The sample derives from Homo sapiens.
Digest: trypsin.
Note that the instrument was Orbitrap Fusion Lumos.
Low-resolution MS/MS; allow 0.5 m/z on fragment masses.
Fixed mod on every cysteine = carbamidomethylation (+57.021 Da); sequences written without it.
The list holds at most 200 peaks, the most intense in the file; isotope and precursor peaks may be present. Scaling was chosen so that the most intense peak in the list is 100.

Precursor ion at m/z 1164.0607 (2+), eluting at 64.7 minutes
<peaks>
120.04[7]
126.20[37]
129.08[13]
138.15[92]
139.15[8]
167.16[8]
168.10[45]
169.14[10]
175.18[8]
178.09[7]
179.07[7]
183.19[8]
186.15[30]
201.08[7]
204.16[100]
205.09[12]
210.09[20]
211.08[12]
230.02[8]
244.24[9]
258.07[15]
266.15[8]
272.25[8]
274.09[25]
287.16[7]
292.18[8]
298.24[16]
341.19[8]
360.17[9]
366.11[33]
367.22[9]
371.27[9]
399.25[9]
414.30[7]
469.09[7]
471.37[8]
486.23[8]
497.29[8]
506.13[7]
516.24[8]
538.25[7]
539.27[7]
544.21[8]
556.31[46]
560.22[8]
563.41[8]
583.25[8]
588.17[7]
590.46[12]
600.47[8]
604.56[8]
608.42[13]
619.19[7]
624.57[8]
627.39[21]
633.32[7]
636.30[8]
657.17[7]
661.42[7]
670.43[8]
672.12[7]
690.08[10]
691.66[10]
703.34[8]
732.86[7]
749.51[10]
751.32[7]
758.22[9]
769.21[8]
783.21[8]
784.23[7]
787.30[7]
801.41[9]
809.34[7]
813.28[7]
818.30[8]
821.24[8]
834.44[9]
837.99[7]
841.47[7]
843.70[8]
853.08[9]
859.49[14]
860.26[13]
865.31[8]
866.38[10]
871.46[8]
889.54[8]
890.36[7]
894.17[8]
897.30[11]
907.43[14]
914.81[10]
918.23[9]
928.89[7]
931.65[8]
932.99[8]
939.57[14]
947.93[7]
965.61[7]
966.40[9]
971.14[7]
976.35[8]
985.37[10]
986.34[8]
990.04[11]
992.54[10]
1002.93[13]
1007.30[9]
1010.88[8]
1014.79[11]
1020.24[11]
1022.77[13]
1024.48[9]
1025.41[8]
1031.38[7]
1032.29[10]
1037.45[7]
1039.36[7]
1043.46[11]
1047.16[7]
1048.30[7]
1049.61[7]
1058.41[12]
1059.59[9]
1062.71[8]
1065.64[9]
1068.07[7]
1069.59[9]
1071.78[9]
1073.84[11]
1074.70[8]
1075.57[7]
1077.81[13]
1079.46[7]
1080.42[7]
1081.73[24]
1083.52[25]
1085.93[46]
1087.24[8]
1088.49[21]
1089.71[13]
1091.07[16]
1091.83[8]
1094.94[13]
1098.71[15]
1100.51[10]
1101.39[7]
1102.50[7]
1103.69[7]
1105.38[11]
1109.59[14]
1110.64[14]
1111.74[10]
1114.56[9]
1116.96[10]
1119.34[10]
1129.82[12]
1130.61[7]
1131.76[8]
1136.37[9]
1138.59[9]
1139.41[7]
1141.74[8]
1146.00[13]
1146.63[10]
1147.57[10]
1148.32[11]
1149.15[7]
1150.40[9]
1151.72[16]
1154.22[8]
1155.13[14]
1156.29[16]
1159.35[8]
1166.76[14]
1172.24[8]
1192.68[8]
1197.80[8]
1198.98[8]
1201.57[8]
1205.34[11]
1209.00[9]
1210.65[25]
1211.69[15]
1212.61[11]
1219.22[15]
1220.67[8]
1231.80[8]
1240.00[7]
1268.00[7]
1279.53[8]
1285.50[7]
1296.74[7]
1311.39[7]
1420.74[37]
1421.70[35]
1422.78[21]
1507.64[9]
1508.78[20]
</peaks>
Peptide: WALDNGYSPITSYTMAPVANR
Assignment confidence: very likely
Other contenders: none
Calculated mass: 2326.1052 Da | Precursor mass error: +0.7 ppm | Bonds covered: 12 of 20 | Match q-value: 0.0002 | Precursor neutral mass: 2326.107 Da
Assignments:
y5	556.31
y13	1420.74
y13 M+1	1421.70
y11	1210.65
y6	627.39
y11 M+1	1211.69
b2	258.07
parent-H2O 2+	1155.13
y8	859.49
b8	907.43
y10	1109.59
b10-NH3	1100.51
y14	1507.64
b3	371.27
y3	360.17
y1	175.18
b5-NH3	583.25
b4	486.23
b11-NH3	1201.57
b10-NH3 M+1	1101.39
y8-H2O	841.47